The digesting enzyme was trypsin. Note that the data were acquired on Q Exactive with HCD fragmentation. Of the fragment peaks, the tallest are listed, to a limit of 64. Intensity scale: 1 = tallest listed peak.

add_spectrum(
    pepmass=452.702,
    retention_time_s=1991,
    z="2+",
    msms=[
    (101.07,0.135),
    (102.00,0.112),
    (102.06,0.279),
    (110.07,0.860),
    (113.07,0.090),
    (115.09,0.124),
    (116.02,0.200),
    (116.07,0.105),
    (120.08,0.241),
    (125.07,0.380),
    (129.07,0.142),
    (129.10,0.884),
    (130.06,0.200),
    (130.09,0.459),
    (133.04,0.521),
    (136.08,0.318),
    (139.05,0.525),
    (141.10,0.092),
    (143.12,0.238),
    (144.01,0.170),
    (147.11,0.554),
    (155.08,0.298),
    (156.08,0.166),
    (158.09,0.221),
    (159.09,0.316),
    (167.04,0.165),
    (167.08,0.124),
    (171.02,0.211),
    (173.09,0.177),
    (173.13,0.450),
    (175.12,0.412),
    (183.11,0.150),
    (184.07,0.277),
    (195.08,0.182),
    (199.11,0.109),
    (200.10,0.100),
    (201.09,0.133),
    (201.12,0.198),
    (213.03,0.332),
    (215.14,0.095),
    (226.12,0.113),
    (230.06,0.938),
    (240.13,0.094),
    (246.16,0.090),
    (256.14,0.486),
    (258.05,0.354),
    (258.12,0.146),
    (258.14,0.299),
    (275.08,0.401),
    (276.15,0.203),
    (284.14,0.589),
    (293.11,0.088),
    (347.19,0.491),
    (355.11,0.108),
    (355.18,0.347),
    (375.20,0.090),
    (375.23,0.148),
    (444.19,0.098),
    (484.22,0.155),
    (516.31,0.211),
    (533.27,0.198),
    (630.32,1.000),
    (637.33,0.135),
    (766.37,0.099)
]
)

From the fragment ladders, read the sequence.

Precursor (2+) at m/z 452.702: neutral mass 903.389 Da.

y series, read from the C-terminus, starting from water plus a proton (19.018):
y1 147.11: +128.09 = K
y2 276.15: +129.04 = E
y3 347.19: +71.04 = A
y4 533.27: +186.08 = W
y5 630.32: +97.05 = P
From the end of the y ladder to the whole peptide (MH+): 274.08 = tentatively C(+57.02) + N, order unknown

The steps fix [274.08]PWAEK, where a mass stands for residues that they leave open.

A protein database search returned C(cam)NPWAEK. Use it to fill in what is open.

- C(cam)N: calculated 274.074, observed 274.08
The whole peptide comes to 903.391 Da, against 903.389 measured.

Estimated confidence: 99%
Peak labels: 147.11: y1 | 276.15: y2 | 347.19: y3 | 533.27: y4 | 630.32: y5 | 275.08: b2 | 129.10: y1-H2O | 130.09: y1-NH3 | 258.14: y2-H2O | 258.05: b2-NH3 | 355.11: b3-NH3 | 133.04: a1 | 444.19: precursor-NH3²⁺ | 355.18: internal PWA | 484.22: internal PWAE | 102.06: imm(E) | 159.09: imm(W)